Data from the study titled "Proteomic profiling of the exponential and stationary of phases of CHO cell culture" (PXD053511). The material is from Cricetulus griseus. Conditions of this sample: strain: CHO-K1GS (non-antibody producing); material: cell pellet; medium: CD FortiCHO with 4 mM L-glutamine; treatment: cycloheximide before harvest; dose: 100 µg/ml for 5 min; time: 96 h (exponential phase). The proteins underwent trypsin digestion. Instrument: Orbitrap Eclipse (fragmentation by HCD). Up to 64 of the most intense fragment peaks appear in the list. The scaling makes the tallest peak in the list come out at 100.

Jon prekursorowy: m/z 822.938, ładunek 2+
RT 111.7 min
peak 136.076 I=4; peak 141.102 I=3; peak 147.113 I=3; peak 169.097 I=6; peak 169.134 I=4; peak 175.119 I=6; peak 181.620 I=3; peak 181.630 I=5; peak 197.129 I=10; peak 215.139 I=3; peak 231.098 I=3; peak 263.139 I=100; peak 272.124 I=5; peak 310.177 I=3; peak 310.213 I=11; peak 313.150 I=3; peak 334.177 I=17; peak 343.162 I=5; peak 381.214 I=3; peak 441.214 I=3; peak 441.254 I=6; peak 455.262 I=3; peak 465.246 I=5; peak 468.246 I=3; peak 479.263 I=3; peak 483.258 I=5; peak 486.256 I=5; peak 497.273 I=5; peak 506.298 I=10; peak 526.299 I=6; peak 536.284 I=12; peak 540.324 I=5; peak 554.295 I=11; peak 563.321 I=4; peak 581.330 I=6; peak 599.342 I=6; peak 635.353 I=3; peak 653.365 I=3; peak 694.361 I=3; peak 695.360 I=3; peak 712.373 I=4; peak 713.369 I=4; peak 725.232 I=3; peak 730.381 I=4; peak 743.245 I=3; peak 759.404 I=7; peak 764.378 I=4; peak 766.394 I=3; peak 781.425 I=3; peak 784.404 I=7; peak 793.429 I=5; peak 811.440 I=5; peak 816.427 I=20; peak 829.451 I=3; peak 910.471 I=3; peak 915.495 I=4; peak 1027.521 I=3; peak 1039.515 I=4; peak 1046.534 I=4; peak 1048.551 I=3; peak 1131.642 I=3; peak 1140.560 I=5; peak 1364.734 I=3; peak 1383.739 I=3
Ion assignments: 263.14: y2 | 816.43: y9 | 334.18: y3 | 310.21: int(PVI) | 197.13: int(PV) | 759.40: y8 | 441.25: int(PVIM) | 169.10: int(AP) | 581.33: b6-H2O | 599.34: b6 | 540.32: int(PVIMV) | 811.44: b8-H2O | 272.12: b3-H2O | 497.27: int(PGTGIA) | 486.26: b5 | 169.13: int(PV-CO) | 915.50: y10 | 1046.53: y11 | 712.37: b7-H2O | 730.38: b7 | 468.25: b5-H2O | 141.10: int(AP-CO) | 829.45: b8 | 313.15: int(GPGT) | 1364.73: b15-H2O
Match: STTPVIMVGPGTGIAPF, very likely
Mods: none
Explained intensity: 59%
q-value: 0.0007